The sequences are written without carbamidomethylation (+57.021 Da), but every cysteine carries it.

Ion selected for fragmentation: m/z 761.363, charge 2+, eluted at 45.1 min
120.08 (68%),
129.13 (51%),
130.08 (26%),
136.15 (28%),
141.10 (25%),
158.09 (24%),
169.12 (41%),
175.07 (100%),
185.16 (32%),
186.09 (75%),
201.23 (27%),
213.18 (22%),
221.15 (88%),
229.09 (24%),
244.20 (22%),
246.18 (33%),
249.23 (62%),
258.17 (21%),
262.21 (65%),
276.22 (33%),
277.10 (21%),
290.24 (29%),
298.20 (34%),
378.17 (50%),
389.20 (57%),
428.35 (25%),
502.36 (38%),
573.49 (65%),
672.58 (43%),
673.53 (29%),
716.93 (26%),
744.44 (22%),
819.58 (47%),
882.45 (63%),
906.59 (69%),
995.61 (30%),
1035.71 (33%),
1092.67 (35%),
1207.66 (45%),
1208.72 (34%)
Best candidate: unidentified
Neutral mass: 1520.711 Da

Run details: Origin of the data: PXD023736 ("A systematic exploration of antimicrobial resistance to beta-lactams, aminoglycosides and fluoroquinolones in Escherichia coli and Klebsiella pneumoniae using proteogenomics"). Sample organism: Escherichia coli. Proteolysis: trypsin. Instrument: Orbitrap Fusion Lumos (fragmentation by HCD). The fragment scans are low resolution (about ±0.5 m/z).